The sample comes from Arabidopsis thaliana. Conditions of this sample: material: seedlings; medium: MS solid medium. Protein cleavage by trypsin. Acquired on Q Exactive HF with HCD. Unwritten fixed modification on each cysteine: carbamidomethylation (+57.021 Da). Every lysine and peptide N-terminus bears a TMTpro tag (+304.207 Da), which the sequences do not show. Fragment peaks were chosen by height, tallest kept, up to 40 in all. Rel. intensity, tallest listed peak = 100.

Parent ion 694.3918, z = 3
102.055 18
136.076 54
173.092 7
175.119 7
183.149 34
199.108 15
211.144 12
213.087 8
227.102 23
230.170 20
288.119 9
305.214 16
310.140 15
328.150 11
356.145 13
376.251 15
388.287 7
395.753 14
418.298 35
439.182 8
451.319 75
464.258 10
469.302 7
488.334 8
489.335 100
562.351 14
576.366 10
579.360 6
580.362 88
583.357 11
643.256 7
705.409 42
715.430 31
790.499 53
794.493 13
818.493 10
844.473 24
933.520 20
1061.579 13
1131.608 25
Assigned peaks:
451.319  y1
580.362  y2
794.493  y4
376.251  b1
489.335  b2
576.366  b3
705.409  b4
818.493  b5
933.520  b6
1061.579  b7
562.351  y2-H2O
790.499  a5
199.108  PE-CO internal
227.102  PE internal
310.140  PET-H2O internal
328.150  PET internal
102.055  immonium E
305.214  intact tag
Proposed sequence: AISEIDQPETLEK
Match confidence: 99%
Mods: only the fixed ones; Formula: C79[13C]14H155N17[15N]4O31; Calculated mass: 2080.1549 Da; Organism: Arabidopsis thaliana; Order not fixed by the main ion series: P8-E9, T10-L11